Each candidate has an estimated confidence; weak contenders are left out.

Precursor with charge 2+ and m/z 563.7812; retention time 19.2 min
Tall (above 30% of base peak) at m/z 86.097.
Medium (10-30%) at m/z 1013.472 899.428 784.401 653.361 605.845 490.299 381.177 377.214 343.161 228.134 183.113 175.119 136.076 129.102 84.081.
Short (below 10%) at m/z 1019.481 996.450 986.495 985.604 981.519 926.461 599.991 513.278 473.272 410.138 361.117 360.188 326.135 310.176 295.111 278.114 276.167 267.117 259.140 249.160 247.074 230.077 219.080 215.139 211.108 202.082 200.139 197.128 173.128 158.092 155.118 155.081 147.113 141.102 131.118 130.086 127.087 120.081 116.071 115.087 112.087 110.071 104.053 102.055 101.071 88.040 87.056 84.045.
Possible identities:
1. LNDMYITTR	confident, 99%
Error: -0.9 ppm
Share of listed intensity explained: 66%
Bond coverage: 8 of 8
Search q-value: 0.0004
Taxon: Plasmodium falciparum
Neutral mass: 1125.548 Da
Order not shown by the fragments: none
Interpreted peaks:
y1: 175.119
y2: 276.167
y3: 377.214
y4: 490.299
y5: 653.361
y6: 784.401
y7: 899.428
y8: 1013.472
b2: 228.134
b3: 343.161
y1-NH3: 158.092
y2-NH3: 259.140
y3-NH3: 360.188
y4-NH3: 473.272
y8-NH3: 996.450
b2-NH3: 211.108
b3-NH3: 326.135
a2: 200.139
int(IT-H2O): 197.128
int(ND-CO): 202.082
int(IT): 215.139
int(DM-CO): 219.080
int(ND): 230.077
int(DM): 247.074
int(MY-CO): 267.117
int(MY): 295.111
int(NDM): 361.117
int(DMY): 410.138
L/I immonium: 86.097
N immonium: 87.056
D immonium: 88.040
M immonium: 104.053
R-NH3 immonium: 112.087
Y immonium: 136.076

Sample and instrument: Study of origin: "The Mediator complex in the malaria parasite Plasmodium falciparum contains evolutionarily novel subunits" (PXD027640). Species sampled: Plasmodium falciparum 3D7. The study asks whether Plasmodium falciparum has a Mediator complex. It identifies interaction partners of the conserved Mediator subunit PfMed31 by co-immunoprecipitation of HA-tagged PfMed31 from parasites, followed by mass spectrometry. Only one pull-down run is deposited. Co-immunoprecipitation of HA-tagged PfMed31 from P. falciparum 3D7 parasites; bound proteins analysed by LC-MS/MS on a Q Exactive. Experimental condition: strain: 3D7; genotype: PfMed31 HA-tagged; treatment: bait: PfMed31-HA. Digestion was done with trypsin. The instrument in this experiment was Q Exactive.